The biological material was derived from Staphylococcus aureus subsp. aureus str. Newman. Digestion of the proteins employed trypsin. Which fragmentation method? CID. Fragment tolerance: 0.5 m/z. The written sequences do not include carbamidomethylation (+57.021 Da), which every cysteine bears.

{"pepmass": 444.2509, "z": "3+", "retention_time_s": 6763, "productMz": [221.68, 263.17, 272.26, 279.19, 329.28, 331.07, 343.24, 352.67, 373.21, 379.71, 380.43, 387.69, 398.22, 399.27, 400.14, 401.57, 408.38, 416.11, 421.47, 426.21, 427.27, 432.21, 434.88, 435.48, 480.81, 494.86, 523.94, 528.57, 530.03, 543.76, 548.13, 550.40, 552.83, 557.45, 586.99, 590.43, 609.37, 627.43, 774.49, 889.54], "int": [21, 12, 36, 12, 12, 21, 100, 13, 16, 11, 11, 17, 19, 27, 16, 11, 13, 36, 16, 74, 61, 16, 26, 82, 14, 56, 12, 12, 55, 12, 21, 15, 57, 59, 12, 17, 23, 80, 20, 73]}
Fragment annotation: y2 272.26, y3 343.24, y4²⁺ 221.68, y5 557.45, y6²⁺ 352.67, y10²⁺ 552.83, b6 627.43, b7 774.49, b7²⁺ 387.69, b8 889.54, b9²⁺ 494.86, y11²⁺ or b6-H2O 609.37
Best hit: LLLSEAFDVAPR (0.99)
PTMs: none
Chemical formula: C61H99N15O18
Precursor mass error: +1.2 ppm
Explained intensity: 46%
Taxon: Staphylococcus aureus
Neutral mass: 1329.731 Da